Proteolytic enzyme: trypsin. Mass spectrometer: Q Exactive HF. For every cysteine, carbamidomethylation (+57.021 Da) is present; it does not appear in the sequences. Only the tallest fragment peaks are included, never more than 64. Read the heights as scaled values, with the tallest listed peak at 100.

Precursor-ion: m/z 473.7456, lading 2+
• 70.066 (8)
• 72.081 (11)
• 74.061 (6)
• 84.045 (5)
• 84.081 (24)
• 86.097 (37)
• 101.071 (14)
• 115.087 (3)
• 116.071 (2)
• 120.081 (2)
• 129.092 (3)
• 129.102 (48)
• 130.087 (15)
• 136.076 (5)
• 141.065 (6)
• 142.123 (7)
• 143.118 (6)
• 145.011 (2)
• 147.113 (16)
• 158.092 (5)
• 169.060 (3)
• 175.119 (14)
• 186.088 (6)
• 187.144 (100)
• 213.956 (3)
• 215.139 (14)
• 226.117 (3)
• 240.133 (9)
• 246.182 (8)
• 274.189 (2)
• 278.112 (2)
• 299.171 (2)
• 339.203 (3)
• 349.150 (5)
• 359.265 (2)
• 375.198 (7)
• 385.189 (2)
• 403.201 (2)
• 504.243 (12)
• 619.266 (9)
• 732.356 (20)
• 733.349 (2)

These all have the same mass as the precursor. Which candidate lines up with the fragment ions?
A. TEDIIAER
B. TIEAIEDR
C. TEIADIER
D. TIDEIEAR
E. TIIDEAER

Answer: E
In terms of matched b and y ions, the counts are 2 for A, 3 for B, 1 for C, 4 for D and 6 for E.

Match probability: 98%
Peak annotations: 74.061 = a1, 84.045 = imm(E-18), 86.097 = imm(L/I), 158.092 = y1-17, 175.119 = y1, 187.144 = a2, 215.139 = b2, 375.198 = y3, 504.243 = y4, 619.266 = y5, 732.356 = y6